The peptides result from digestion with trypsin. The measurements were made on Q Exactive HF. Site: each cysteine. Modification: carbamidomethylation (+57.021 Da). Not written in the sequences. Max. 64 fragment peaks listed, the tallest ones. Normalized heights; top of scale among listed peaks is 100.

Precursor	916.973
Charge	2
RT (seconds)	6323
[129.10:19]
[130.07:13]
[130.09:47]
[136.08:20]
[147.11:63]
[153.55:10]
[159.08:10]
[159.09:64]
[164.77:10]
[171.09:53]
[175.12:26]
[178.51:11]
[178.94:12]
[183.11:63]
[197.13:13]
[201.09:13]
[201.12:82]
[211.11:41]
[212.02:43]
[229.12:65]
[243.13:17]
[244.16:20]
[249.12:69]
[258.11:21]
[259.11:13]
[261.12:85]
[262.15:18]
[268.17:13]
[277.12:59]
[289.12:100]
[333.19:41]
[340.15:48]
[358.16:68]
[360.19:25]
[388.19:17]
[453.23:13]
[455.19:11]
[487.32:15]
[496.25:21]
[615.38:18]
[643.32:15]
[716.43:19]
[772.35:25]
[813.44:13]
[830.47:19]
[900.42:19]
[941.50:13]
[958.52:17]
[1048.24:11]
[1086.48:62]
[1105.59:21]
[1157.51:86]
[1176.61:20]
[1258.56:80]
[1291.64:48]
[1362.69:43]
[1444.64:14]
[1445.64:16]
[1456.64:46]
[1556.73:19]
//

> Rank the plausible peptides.
EVELADAFQNTGAQLVK - 99%

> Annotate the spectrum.
ion	m/z
y1-H2O	129.10
y1-NH3	130.09
y1	147.11
a2	201.12
b2-H2O	211.11
b2	229.12
int. EL	243.13
int. ADA	258.11
b3-H2O	340.15
b3	358.16
b4-H2O	453.23
y4	487.32
y6	615.38
y7	716.43
y8-NH3	813.44
y8	830.47
y9-NH3	941.50
y9	958.52
y10	1105.59
y11	1176.61
b12-NH3	1258.56
y12	1291.64
y13	1362.69
b14-H2O	1456.64

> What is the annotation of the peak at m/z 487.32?
m/z 487.32 is due to y4, that is, the last 4 residues (QLVK), charge 1+.

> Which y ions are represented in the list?
y1, y4, y6, y7, y8, y9, y10, y11, y12 and y13.